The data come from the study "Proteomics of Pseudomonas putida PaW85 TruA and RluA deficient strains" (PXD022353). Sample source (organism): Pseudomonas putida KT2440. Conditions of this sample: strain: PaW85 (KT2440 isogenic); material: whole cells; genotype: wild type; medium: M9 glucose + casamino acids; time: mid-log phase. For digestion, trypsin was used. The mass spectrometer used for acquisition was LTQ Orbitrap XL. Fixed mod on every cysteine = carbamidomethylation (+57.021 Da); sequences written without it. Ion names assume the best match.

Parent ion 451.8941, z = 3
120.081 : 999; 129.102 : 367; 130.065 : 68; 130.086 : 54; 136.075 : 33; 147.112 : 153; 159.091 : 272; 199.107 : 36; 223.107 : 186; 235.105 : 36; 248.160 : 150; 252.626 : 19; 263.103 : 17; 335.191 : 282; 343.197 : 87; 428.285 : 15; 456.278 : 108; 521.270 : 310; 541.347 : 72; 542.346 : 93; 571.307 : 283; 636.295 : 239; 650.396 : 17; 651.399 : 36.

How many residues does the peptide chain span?
The peptide is 11 residues long.

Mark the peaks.
147.112 is y1, 248.160 is y2, 335.191 is y3, 521.270 is y4, 636.295 is y5, 343.197 is b3, 456.278 is b4, 571.307 is b5, 129.102 is y1-H2O, 130.086 is y1-NH3, 252.626 is y4-NH3++, 428.285 is a4, 235.105 is int(DF-CO), 263.103 is int(DF), 120.081 is Imm-F, 159.091 is Imm-W

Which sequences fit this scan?
- KVDLDFDWSTK | secure, 99%